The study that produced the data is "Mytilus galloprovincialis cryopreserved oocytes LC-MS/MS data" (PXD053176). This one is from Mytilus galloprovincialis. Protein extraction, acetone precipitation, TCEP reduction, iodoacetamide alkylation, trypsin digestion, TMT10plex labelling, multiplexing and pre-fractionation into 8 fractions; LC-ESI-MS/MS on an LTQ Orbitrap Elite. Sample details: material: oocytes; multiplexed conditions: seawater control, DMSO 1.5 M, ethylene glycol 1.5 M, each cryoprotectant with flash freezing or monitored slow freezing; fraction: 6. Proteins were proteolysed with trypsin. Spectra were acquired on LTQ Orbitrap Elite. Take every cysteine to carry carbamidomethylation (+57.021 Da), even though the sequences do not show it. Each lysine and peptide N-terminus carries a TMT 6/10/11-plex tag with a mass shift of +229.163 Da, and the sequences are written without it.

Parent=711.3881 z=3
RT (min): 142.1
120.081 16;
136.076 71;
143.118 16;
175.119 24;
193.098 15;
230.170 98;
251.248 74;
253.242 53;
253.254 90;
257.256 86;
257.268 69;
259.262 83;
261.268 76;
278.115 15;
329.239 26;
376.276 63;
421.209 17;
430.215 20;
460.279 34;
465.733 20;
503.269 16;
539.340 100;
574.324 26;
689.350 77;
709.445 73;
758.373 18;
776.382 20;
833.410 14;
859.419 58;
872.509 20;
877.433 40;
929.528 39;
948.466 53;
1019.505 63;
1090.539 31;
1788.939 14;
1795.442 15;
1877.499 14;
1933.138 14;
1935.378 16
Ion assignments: y1 +K (376.28), y2 +Y (539.34), y4 +GI (709.45), y5 +Y (872.51), y6 +G (929.53), b1 +V (329.24), b2 +M (460.28), b3 +N (574.32), b4 +D (689.35), b5 +S (776.38), b6 +T (877.43), b7 +A (948.47), b8 +A (1019.51), b9 +A (1090.54), b5-H2O (758.37), b6-H2O (859.42), internal GYG (278.12), imm. Y (136.08), intact tag (230.17)
Suggested sequence: VMNDSTAAALGYGIYK, probability 99%
Modified residues: only the fixed ones
Calculated mass: 2131.1389 Da
Cleavages seen: 14 of 15
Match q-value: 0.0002
Observed mass: 2131.142 Da
Stretches of unproven order: G13-I14